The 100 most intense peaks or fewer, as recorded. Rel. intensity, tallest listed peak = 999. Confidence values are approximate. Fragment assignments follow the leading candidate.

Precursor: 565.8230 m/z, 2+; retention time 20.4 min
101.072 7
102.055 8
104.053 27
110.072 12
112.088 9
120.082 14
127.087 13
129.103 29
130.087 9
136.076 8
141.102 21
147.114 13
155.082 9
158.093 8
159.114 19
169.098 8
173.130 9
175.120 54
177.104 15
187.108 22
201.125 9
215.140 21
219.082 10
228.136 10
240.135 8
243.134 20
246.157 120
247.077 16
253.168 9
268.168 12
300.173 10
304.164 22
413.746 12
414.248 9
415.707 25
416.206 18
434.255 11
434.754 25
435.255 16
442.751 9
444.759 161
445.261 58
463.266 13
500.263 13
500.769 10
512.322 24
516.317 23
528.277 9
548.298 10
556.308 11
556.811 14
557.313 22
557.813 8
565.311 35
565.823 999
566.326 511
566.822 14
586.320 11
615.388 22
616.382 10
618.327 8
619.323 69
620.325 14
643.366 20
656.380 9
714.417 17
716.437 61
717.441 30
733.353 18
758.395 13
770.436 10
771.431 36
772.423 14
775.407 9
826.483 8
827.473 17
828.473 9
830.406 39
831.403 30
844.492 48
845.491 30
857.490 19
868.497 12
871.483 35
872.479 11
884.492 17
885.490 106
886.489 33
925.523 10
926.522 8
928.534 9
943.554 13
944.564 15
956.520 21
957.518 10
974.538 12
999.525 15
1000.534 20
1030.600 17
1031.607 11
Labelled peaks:
- 175.120: y1 +R
- 246.157: y2 +A
- 619.323: y5 +PFE
- 444.759: y7(2+) +LR
- 243.134: b2 +LE
- 512.322: b4 +LR
- 885.490: b7 +PFE
- 956.520: b8 +A
- 158.093: y1-17
- 758.395: y6-17
- 871.483: y7-17
- 1000.534: y8-17
- 215.140: a2
- 857.490: a7
- 928.534: a8
- 556.811: parent-18(2+)
- 557.313: parent-17(2+)
- 565.823: parent(2+)
- 102.055: E immonium
- 112.088: R-17 immonium
- 120.082: F immonium
- 445.261: y7(2+) M+1
- 557.813: parent-17(2+) M+1
- 566.326: parent(2+) M+1
- 566.822: parent(2+) M+2
- 620.325: y5 M+1
- 872.479: y7-17 M+1
- 886.489: b7 M+1
- 957.518: b8 M+1
Candidate: LELRPFEAR
Reliability: 99%
Modifications: none; Chemical formula: C51H83N15O14; Calculated mass: 1129.6244 Da; Precursor mass error: +6.2 ppm; Share of listed intensity explained: 68%; Backbone bonds with an ion: 4 of 8; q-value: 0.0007; From protein: Glycoside hydrolase superfamily (DEACI_1039, A0A8S0XAT9); Protein positions: 575-583; Taxon: Acididesulfobacillus acetoxydans; Measured neutral mass: 1129.631 Da; Stretches of unproven order: L1-E2, L3-R4, P5-E7
Likely co-fragmented peptide: VSVQTVEVIR [z=2] - b2 187.108, y4 516.317, y5 615.388, y6 716.437, y7 844.492, y9 1030.600

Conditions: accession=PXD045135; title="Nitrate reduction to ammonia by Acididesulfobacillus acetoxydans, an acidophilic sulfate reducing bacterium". Sample species: Acididesulfobacillus acetoxydans. Sample conditions: strain: DSM 29876; material: cells; medium: anoxic basal medium with glycerol and yeast extract; time: mid-exponential phase; treatment: nitrate as electron acceptor (20 mM nitrate). Digest: trypsin. Recorded with HCD fragmentation (instrument: Orbitrap Exploris 480).